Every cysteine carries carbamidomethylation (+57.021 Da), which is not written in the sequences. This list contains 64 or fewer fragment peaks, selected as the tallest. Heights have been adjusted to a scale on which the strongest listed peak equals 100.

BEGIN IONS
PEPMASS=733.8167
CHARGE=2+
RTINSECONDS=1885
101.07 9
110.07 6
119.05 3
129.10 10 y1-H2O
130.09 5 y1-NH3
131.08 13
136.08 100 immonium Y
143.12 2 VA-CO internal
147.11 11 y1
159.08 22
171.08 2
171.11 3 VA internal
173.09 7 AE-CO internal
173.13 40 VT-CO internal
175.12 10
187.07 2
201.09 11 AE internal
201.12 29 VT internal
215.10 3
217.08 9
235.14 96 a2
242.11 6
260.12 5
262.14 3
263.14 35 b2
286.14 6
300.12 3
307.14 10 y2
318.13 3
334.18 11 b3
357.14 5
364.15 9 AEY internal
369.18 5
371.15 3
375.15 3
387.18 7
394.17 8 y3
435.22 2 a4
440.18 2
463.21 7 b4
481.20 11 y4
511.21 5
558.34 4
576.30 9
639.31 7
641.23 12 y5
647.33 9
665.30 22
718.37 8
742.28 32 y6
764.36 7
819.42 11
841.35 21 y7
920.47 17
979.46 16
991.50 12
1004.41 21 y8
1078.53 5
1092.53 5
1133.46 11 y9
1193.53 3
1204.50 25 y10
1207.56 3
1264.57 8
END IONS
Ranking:
#1 YVAEYVTCSSCK (0.99)
Chemical formula: C62H95N15O22S2
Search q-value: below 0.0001
Neutral mass: 1465.619 Da
Stretches of unproven order: Y1-V2
Likely also present: SATDTATTAASNLDK/2 at m/z 733.85, with 159.08 [b2], 260.12 [b3], 262.14 [y2], 375.15 [b4], 576.30 [y5], 647.33 [y6], 718.37 [y7], 819.42 [y8], 920.47 [y9], 991.50 [y10]

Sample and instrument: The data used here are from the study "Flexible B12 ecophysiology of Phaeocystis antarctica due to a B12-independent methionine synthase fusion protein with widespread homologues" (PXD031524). This sample is of Phaeocystis antarctica origin. The study examines how the Antarctic haptophyte Phaeocystis antarctica responds to a matrix of iron and vitamin B12 conditions, testing whether it requires B12. Cultures were analysed by label-free shotgun proteomics with proteogenomics, which detected a B12-independent methionine synthase fusion protein (MetE-fusion). The proteins underwent trypsin digestion. The instrument in this experiment was Q Exactive.